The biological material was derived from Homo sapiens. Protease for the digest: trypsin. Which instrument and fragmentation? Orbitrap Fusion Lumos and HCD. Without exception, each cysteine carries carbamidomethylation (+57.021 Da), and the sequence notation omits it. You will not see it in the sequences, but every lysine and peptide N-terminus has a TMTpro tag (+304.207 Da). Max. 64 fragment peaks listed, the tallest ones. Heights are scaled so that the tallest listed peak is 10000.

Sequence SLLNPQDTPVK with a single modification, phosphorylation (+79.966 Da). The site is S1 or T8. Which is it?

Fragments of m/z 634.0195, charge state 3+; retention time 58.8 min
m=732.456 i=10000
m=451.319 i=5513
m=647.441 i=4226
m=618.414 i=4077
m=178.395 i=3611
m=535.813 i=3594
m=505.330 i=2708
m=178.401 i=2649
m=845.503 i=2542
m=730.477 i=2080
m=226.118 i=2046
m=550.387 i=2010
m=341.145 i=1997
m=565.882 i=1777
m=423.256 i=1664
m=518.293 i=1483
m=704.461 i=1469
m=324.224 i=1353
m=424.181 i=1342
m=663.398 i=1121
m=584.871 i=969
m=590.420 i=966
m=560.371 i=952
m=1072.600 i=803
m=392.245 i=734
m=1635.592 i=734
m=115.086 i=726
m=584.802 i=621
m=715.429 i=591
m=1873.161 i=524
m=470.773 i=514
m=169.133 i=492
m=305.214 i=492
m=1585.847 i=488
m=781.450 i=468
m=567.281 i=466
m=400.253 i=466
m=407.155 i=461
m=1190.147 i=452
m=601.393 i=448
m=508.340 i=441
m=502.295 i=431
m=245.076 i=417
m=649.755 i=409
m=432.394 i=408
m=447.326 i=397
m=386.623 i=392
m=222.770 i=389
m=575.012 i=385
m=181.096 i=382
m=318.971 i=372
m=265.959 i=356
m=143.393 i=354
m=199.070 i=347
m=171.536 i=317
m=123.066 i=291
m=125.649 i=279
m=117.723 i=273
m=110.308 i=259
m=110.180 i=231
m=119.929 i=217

The observation of b2 at 505.330, b3 at 618.414 and b4 at 732.456 is consistent with T8 and inconsistent with S1. The site of modification is T8; the peptide is SLLNPQDT[+79.9663]PVK.

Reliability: almost certain
Assignments:
- int(PQ), 226.118
- intact tag, 305.214
- y3 2+, 324.224
- int(PQD), 341.145
- b1, 392.245
- y5-H3PO4 2+, 423.256
- y1, 451.319
- b2, 505.330
- y7-H3PO4 2+, 535.813
- y2, 550.387
- y7 2+, 584.802
- a3, 590.420
- b3, 618.414
- y3, 647.441
- a4, 704.461
- b4-NH3, 715.429
- y4-H3PO4, 730.477
- b4, 732.456
- y5-H3PO4, 845.503
- b7, 1072.600